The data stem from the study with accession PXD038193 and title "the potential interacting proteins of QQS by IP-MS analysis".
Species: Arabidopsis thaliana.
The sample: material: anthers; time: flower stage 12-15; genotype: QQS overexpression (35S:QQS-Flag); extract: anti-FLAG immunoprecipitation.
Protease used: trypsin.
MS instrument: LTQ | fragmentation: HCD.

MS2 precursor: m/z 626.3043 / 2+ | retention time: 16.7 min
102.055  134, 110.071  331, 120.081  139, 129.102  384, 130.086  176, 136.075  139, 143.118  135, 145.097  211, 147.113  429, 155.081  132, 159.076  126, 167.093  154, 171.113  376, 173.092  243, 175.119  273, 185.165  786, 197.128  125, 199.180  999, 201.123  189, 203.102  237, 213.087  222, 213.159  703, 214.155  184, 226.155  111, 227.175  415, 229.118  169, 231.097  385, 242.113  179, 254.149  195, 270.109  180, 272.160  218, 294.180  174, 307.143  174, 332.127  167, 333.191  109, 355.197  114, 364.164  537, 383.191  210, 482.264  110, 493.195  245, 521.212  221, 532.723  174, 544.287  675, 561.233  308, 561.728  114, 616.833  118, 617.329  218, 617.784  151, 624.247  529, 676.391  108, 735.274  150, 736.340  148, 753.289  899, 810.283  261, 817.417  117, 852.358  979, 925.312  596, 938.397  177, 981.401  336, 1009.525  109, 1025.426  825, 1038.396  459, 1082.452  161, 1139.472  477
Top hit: ILSSDNEGNFR 0.90
Modified residues: none; Matched intensity: 17%; Backbone bonds with an ion: 4 of 10; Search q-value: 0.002; Neutral mass: 1250.594 Da; Order not fixed by the main ion series: S4-D5, N6-F10
Annotated peaks: 199.180 a2, 1025.426 y9, 227.175 b2, 175.119 y1, 938.397 y8, 617.784 precursor-17(2+), 736.340 y6, 120.081 F immonium, 102.055 E immonium